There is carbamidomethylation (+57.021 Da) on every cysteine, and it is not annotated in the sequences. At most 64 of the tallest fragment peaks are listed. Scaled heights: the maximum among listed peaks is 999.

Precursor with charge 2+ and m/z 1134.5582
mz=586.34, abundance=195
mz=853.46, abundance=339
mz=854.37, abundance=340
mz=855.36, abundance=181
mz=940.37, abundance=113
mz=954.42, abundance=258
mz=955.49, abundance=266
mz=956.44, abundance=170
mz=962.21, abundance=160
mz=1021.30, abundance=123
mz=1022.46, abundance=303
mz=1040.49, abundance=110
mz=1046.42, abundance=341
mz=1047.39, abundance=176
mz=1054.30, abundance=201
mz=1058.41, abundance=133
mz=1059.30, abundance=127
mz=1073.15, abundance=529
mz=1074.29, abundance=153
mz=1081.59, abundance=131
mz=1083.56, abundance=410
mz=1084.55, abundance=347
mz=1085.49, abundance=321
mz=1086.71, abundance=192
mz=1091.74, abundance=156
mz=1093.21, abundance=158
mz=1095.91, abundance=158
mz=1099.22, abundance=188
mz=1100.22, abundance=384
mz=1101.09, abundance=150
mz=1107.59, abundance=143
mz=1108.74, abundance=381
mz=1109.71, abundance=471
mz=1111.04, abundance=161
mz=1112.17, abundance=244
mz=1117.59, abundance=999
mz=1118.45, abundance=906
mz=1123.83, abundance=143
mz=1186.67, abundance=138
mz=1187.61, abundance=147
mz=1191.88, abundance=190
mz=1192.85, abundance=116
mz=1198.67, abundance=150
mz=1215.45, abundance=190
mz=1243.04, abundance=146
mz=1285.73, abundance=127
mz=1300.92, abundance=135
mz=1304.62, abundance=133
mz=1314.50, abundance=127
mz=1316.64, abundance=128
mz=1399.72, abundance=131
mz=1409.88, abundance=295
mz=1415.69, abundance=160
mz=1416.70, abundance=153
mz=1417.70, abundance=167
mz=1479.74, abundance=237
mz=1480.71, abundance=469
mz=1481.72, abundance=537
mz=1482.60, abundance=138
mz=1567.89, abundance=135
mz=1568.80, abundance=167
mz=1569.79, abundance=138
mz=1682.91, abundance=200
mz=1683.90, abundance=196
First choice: LISCIDSPWIETPYMTSVR - 0.90
Calculated monoisotopic mass: 2267.0966 Da; Precursor mass error: +2.3 ppm; Matched intensity: 13%; Bond coverage: 4 of 18; Observed mass: 2267.102 Da
Explained peaks:
mz=586.34, abundance=195, ann=?
mz=853.46, abundance=339, ann=y7
mz=854.37, abundance=340, ann=?
mz=855.36, abundance=181, ann=?
mz=940.37, abundance=113, ann=?
mz=954.42, abundance=258, ann=y8
mz=955.49, abundance=266, ann=?
mz=956.44, abundance=170, ann=?
mz=962.21, abundance=160, ann=?
mz=1021.30, abundance=123, ann=?
mz=1022.46, abundance=303, ann=?
mz=1040.49, abundance=110, ann=?
mz=1046.42, abundance=341, ann=?
mz=1047.39, abundance=176, ann=?
mz=1054.30, abundance=201, ann=?
mz=1058.41, abundance=133, ann=?
mz=1059.30, abundance=127, ann=?
mz=1073.15, abundance=529, ann=?
mz=1074.29, abundance=153, ann=?
mz=1081.59, abundance=131, ann=?
mz=1083.56, abundance=410, ann=y9
mz=1084.55, abundance=347, ann=y9+i
mz=1085.49, abundance=321, ann=?
mz=1086.71, abundance=192, ann=?
mz=1091.74, abundance=156, ann=?
mz=1093.21, abundance=158, ann=?
mz=1095.91, abundance=158, ann=?
mz=1099.22, abundance=188, ann=?
mz=1100.22, abundance=384, ann=?
mz=1101.09, abundance=150, ann=?
mz=1107.59, abundance=143, ann=?
mz=1108.74, abundance=381, ann=?
mz=1109.71, abundance=471, ann=?
mz=1111.04, abundance=161, ann=?
mz=1112.17, abundance=244, ann=?
mz=1117.59, abundance=999, ann=?
mz=1118.45, abundance=906, ann=?
mz=1123.83, abundance=143, ann=?
mz=1186.67, abundance=138, ann=?
mz=1187.61, abundance=147, ann=?
mz=1191.88, abundance=190, ann=?
mz=1192.85, abundance=116, ann=?
mz=1198.67, abundance=150, ann=?
mz=1215.45, abundance=190, ann=?
mz=1243.04, abundance=146, ann=?
mz=1285.73, abundance=127, ann=?
mz=1300.92, abundance=135, ann=?
mz=1304.62, abundance=133, ann=?
mz=1314.50, abundance=127, ann=b11
mz=1316.64, abundance=128, ann=?
mz=1399.72, abundance=131, ann=?
mz=1409.88, abundance=295, ann=?
mz=1415.69, abundance=160, ann=b12
mz=1416.70, abundance=153, ann=b12+i
mz=1417.70, abundance=167, ann=?
mz=1479.74, abundance=237, ann=y12
mz=1480.71, abundance=469, ann=?
mz=1481.72, abundance=537, ann=?
mz=1482.60, abundance=138, ann=?
mz=1567.89, abundance=135, ann=?
mz=1568.80, abundance=167, ann=?
mz=1569.79, abundance=138, ann=?
mz=1682.91, abundance=200, ann=?
mz=1683.90, abundance=196, ann=?

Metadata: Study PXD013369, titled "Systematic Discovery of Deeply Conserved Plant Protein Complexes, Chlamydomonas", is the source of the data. Material from Chlamydomonas reinhardtii was analysed. Conditions of this sample: run type: fraction series; strain: UTEX 2337 (cell wall-less); material: whole cells; extract: nuclear extract (CelLytic PN kit); method: size exclusion fractionation (BioSep-SEC-s4000), Orbitrap Fusion; fraction: 14. Protease for the digest: trypsin. Low-resolution MS/MS; allow 0.5 m/z on fragment masses.